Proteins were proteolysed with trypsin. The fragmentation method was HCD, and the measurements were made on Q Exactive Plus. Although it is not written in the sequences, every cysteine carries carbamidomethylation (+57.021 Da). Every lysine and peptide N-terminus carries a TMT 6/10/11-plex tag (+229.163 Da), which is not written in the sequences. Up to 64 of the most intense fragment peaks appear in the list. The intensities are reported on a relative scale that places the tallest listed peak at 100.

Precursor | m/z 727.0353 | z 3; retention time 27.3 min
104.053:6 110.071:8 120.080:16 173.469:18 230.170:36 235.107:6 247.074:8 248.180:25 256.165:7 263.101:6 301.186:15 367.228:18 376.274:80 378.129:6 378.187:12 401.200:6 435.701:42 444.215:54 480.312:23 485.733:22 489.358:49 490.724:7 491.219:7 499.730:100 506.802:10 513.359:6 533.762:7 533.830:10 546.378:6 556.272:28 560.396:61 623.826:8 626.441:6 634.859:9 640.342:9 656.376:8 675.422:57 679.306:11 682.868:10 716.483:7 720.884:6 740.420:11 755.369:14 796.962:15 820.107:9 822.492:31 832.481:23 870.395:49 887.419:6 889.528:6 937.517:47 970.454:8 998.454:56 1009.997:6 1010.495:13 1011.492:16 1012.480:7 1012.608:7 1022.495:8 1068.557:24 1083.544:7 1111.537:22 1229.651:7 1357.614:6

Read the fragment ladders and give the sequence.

The neutral mass calculated from the precursor m/z 727.0353 and charge 3+ is 2178.084 Da.

y series, read from the C-terminus, beginning at water plus a proton (19.018):
y1 376.274: +357.256 = K(+229.16)
y2 489.358: +113.084 = L/I
y3 560.396: +71.038 = A
y4 675.422: +115.026 = D
y5 822.492: +147.070 = F
y6 937.517: +115.025 = D
y7 1068.557: +131.040 = M
From the final y ion to the full peptide (MH+): 1110.53 = an unread stretch

b ions: N-terminus first, starting mass one proton (1.007):
b1 367.228: +366.221 = H with the terminal +229.16
b2 480.312: +113.084 = L/I
b3 640.342: +160.030 = C(+57.02)
b4 755.369: +115.027 = D
b5 870.395: +115.026 = D
b6 998.454: +128.059 = Q
b7 1111.537: +113.083 = L/I
b9 1357.614: +246.077 = maybe D + M; order not shown

It matches HICDDQLMDFDALK, which is 2178.086 Da by calculation. The masses do not tell L from I, so that choice is not read from the ladders.

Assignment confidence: 99%
What each peak is: b6^2 499.73, y1 376.27, y3 560.40, y4 675.42, b6 998.45, b5 870.40, y2 489.36, y6 937.52, b5^2 435.70, intact tag 230.17, y5 822.49, b7^2 556.27, y7 1068.56, b2 480.31, b7 1111.54, b1 367.23, immonium F 120.08, b4 755.37, b4^2 378.19, b9^2 679.31, b3 640.34, internal-MD 247.07, immonium H 110.07, a6 970.45, a7 1083.54, b6-NH3^2 491.22, b6-H2O^2 490.72, internal-DFD 378.13, internal-DF 263.10, internal-DF-CO 235.11, immonium M 104.05, b9 1357.61